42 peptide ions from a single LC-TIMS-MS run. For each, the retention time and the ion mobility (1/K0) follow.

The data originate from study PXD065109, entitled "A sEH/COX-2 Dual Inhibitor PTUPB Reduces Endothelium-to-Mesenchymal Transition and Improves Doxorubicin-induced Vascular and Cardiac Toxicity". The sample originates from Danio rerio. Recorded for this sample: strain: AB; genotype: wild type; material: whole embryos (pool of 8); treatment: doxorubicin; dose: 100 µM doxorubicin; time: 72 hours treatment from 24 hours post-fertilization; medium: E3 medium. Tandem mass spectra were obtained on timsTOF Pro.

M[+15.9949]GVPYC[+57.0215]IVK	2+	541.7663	64.9	0.819
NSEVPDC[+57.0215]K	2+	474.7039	18.1	0.765
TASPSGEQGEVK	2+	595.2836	18.3	0.842
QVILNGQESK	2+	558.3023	23.8	0.875
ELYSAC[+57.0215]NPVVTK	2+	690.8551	58.4	0.946
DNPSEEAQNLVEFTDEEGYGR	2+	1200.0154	61.6	1.174
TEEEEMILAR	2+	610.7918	63.2	0.874
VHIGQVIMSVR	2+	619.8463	69.7	0.910
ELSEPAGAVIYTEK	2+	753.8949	60.6	0.985
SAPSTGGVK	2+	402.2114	16.2	0.709
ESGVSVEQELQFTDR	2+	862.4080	63.3	1.020
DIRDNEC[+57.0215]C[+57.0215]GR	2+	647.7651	18.1	0.883
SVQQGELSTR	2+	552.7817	21.4	0.845
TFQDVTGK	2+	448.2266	23.1	0.763
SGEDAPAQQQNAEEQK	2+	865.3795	18.1	1.011
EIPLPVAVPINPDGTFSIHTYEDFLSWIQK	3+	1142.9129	69.5	1.119
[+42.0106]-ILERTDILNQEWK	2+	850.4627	67.6	1.058
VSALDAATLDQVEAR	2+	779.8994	65.1	1.022
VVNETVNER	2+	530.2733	20.0	0.819
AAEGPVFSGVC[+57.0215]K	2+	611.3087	60.0	0.873
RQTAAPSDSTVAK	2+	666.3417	18.3	0.903
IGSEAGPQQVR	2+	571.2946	22.0	0.828
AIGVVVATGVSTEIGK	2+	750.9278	67.1	1.063
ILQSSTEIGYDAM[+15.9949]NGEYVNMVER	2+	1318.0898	64.6	1.254
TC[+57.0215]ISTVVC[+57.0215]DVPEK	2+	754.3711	58.8	0.971
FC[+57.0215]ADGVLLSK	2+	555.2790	67.0	0.854
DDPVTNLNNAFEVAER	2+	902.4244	66.5	1.050
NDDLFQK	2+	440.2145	27.1	0.763
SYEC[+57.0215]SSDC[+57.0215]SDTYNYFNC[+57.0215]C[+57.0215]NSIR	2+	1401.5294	58.1	1.240
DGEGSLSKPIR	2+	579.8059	23.2	0.866
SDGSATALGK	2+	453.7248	18.6	0.759
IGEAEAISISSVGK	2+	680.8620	62.6	0.928
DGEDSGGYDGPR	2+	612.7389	20.9	0.868
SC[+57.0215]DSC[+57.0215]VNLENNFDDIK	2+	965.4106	60.0	1.095
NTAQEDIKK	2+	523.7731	15.9	0.824
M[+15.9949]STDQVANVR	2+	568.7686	21.5	0.832
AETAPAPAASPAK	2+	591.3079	21.4	0.820
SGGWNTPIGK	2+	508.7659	60.0	0.801
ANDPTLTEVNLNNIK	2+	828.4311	63.3	1.049
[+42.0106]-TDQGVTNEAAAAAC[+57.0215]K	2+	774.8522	32.1	1.006
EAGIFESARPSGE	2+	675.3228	60.5	0.910
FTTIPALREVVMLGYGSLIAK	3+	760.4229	70.0	1.016